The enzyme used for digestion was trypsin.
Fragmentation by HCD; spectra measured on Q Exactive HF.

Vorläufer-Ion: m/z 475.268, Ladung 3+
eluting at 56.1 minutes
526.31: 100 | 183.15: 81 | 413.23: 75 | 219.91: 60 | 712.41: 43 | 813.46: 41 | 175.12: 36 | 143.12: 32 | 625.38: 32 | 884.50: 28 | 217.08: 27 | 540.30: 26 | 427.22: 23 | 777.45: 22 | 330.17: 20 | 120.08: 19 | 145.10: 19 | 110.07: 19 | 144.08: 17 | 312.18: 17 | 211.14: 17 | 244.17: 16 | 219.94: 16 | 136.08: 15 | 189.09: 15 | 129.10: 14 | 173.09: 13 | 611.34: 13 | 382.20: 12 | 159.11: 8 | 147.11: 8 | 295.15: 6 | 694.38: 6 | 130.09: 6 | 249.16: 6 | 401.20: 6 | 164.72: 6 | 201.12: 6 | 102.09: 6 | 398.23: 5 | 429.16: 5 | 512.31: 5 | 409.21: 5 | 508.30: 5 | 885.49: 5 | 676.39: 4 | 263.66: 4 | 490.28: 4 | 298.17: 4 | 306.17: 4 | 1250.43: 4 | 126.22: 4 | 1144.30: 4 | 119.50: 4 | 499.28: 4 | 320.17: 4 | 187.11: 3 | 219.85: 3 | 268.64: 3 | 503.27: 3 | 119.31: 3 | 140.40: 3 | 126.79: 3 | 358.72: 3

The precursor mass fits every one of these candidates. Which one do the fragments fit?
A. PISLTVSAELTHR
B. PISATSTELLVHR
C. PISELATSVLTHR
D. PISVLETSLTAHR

Option C. b and y ions that find a matching peak: 8 for A, 4 for B, 14 for C and 4 for D.

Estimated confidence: firm, 99%
Peak assignments:
imm(H) 110.07
internal AT-CO 145.10
internal SV-CO 159.11
internal AT 173.09
y1 175.12
a2 183.15
internal SV 187.11
internal TS 189.09
internal IS 201.12
b2 211.14
internal SE 217.08
y4++ 263.66
y2-NH3 295.15
b3 298.17
y2 312.18
internal ISE 330.17
y7-H2O++ 398.23
internal SELA 401.20
b4-H2O 409.21
y3 413.23
b4 427.22
y9-H2O++ 490.28
y4-H2O 508.30
a5 512.31
y4 526.31
b5 540.30
b6 611.34
y5 625.38
b7-H2O 694.38
y6 712.41
y7 813.46
y8 884.50